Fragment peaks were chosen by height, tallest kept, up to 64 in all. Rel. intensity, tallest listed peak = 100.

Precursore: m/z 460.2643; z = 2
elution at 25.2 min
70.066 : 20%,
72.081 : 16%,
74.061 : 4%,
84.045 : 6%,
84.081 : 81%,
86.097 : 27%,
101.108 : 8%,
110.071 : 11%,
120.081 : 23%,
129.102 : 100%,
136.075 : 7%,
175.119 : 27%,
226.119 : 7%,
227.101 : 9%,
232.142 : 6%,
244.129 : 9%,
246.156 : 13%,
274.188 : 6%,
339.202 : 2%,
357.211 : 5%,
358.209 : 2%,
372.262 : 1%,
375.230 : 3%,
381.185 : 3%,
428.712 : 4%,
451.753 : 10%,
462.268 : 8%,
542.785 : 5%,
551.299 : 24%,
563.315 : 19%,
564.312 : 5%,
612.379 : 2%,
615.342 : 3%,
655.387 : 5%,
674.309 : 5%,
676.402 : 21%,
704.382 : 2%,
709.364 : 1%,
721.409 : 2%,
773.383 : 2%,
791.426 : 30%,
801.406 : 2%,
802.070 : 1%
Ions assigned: 175.119 -> y(1) +R, 375.230 -> y(3) +SI, 462.268 -> y(4) +S, 563.315 -> y(5) +T, 676.402 -> y(6) +I, 791.426 -> y(7) +D, 244.129 -> b(2) +KD, 357.211 -> b(3) +I, 358.209 -> y(3)-NH3, 226.119 -> b(2)-H2O, 227.101 -> b(2)-NH3, 339.202 -> b(3)-H2O, 101.108 -> a(1), 451.753 -> precursor-NH3 2+, 74.061 -> immonium T, 84.081 -> immonium K-NH3, 86.097 -> immonium L/I
First choice: KDITSSIR
Estimated confidence: 99%
Modifications: none
Formula: C38H70N12O14
Calculated monoisotopic mass: 918.5134 Da
Mass error: +0.7 ppm
Precursor neutral mass: 918.514 Da

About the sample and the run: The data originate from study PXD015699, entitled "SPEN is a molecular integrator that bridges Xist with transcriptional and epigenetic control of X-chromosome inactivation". Origin (species): Mus musculus. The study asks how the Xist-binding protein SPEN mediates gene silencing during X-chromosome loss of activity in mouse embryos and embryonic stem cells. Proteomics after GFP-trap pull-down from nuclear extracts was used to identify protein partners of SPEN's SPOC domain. Sample conditions: material: nuclear extract; extract: GFP-trap immunoprecipitate. The enzyme used for digestion was trypsin. Fragmentation: HCD; instrument: Q Exactive HF-X.